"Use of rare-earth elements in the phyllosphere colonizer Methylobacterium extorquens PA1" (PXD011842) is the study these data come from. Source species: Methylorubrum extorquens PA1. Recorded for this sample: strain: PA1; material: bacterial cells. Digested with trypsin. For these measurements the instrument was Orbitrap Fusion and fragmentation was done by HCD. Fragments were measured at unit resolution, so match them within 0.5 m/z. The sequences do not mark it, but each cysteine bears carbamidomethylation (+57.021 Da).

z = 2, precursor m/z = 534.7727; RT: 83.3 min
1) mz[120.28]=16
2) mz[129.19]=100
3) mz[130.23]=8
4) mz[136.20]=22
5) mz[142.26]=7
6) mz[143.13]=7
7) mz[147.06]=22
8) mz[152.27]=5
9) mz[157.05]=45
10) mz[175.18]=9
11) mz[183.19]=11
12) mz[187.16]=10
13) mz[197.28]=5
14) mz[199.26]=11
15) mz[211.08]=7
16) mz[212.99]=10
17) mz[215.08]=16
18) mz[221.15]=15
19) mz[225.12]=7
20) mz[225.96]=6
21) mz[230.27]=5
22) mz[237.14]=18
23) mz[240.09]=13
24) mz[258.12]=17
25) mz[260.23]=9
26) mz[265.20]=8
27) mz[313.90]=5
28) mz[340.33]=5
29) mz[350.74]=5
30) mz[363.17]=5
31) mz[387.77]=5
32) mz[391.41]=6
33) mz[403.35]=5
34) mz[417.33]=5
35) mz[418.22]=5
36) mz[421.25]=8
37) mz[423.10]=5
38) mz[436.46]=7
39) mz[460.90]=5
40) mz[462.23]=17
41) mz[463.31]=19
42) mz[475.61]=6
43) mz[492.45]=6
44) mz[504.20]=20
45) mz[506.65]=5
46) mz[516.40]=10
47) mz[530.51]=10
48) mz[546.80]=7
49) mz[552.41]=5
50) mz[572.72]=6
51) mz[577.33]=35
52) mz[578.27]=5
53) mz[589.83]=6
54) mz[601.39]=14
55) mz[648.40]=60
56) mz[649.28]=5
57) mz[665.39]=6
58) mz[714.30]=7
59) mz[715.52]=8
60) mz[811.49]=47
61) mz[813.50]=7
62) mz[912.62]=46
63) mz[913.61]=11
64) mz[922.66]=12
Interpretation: [Carbamyl]-ITYADAMLK
Assignment confidence: 0.90
Modified residues: carbamylation on the N-terminus
Molecular formula: C47H77N11O15S
Calculated monoisotopic mass: 1067.5321 Da
Bond coverage: 8 of 8
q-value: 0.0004
Organism: Methylorubrum extorquens
Matched peaks: 129.19 is a1; 136.20 is Y immonium; 147.06 is y1; 157.05 is b1; 230.27 is a2; 240.09 is b2-H2O; 258.12 is b2; 260.23 is y2; 391.41 is y3; 403.35 is b3-H2O; 421.25 is b3; 462.23 is y4; 492.45 is b4; 577.33 is y5; 578.27 is y5 iso1; 648.40 is y6; 649.28 is y6 iso1; 811.49 is y7; 912.62 is y8; 913.61 is y8 iso1; 922.66 is b8